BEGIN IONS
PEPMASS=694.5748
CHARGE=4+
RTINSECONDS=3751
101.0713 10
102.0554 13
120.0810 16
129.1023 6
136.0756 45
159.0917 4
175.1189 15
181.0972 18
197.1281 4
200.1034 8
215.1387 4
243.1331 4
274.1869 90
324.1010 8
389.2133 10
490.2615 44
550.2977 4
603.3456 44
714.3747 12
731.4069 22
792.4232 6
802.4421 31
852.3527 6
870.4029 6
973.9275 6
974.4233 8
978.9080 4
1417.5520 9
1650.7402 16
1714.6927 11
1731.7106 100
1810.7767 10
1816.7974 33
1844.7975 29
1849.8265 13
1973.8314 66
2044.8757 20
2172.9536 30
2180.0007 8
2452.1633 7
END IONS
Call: YC[+57.0215]GQLQMIQEQISNLEAQITDVR with a calcium ion in place of two protons (+37.947 Da) (unlocalised), high, 90%
Neutral mass: 2774.270 Da
Peak identities:
175.12: y1
274.19: y2
389.21: y3
490.26: y4
603.35: y5
731.41: y6
802.44: y7
2452.16: y21
324.10: b2
1417.55: b11
1731.71: b14
1844.80: b15
1973.83: b16
2044.88: b17
714.37: y6-NH3
1714.69: b14-NH3
1816.80: a15
197.13: int. IT-H2O
200.10: int. AQ
215.14: int. IT
243.13: int. LE
101.07: Imm-Q
102.06: Imm-E
136.08: Imm-Y

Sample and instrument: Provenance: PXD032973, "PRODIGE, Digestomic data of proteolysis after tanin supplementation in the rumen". Sample: Medicago x varia. Cleaved with trypsin.